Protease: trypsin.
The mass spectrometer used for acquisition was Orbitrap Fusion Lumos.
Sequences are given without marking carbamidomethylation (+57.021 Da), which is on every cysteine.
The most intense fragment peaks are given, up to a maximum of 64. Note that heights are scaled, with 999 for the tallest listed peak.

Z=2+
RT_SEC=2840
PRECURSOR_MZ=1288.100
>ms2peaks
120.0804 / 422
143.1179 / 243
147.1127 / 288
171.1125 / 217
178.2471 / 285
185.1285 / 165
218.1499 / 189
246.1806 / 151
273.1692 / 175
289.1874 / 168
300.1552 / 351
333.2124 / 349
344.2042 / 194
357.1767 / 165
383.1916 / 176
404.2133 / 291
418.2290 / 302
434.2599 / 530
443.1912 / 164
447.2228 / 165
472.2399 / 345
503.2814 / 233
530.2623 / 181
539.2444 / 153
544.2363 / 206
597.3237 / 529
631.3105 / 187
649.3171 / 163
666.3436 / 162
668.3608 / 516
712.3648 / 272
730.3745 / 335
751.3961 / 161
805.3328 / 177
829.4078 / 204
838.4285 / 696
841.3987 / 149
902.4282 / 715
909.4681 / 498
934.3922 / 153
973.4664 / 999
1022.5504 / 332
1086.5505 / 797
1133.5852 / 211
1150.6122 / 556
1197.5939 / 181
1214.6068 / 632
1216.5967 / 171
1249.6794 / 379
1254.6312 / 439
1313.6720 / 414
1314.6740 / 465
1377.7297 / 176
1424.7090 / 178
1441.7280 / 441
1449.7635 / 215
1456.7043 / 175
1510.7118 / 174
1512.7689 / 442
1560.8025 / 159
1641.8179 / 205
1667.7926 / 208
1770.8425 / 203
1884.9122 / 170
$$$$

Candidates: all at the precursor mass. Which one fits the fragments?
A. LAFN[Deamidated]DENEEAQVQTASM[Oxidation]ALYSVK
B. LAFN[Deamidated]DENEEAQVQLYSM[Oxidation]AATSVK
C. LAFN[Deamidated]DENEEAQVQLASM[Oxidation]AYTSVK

Candidate C. Looking at matched b and y ions, we get 15 for A, 17 for B and 19 for C.

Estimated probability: 0.95
Peak identities: 120.08 = immonium F, 147.11 = y1, 185.13 = b2, 246.18 = y2, 333.21 = y3, 434.26 = y4, 447.22 = b4, 544.24 = b5-H2O, 597.32 = y5, 668.36 = y6, 712.36 = y13-H2O(2+), 751.40 = y7-CH4SO, 805.33 = b7, 838.43 = y8-CH4SO, 902.43 = y8, 909.47 = y9-CH4SO, 973.47 = y9, 1022.55 = y10-CH4SO, 1086.55 = y10, 1150.61 = y11-CH4SO, 1214.61 = y11, 1249.68 = y12-CH4SO, 1313.67 = y12, 1314.67 = y12 isotope, 1377.73 = y13-CH4SO, 1424.71 = y13-NH3, 1441.73 = y13, 1512.77 = y14, 1641.82 = y15, 1770.84 = y16, 1884.91 = y17